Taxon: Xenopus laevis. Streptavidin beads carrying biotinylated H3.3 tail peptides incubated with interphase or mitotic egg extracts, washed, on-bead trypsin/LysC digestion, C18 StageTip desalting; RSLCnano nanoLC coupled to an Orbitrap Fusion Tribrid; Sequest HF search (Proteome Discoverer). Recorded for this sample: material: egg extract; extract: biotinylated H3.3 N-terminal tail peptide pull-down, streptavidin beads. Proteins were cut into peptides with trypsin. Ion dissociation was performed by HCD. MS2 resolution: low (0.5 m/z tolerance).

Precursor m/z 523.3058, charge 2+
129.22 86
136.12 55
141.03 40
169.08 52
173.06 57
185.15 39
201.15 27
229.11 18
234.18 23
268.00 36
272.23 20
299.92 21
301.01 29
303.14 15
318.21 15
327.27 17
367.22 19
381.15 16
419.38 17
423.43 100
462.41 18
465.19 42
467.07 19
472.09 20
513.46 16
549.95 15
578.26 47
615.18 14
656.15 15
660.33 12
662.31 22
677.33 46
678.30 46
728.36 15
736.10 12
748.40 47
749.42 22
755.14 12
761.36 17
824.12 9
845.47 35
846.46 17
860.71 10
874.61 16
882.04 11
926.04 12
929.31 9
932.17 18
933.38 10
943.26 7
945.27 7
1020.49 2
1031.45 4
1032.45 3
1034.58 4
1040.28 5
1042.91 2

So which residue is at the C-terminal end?
K, lysine.

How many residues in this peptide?
Length: 11 residues.

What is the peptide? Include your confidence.
LSPAVLFGGGK
Assignment confidence: 0.99
Alternatives: none in contention

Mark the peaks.
423.43 is y9++, 173.06 is a2+, 578.26 is y6+, 748.40 is y8+, 677.33 is y7+, 465.19 is y5+, 845.47 is y9+, 201.15 is b2+, 749.42 is y8+ 13C, 846.46 is y9+ 13C, 318.21 is y4+, 728.36 is b7+, 660.33 is y7-NH3+

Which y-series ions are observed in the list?
y4, y5, y6, y7, y8 and y9.

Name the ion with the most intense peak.
That peak, m/z 423.43, is y9++: the last 9 residues (PAVLFGGGK), charge 2+.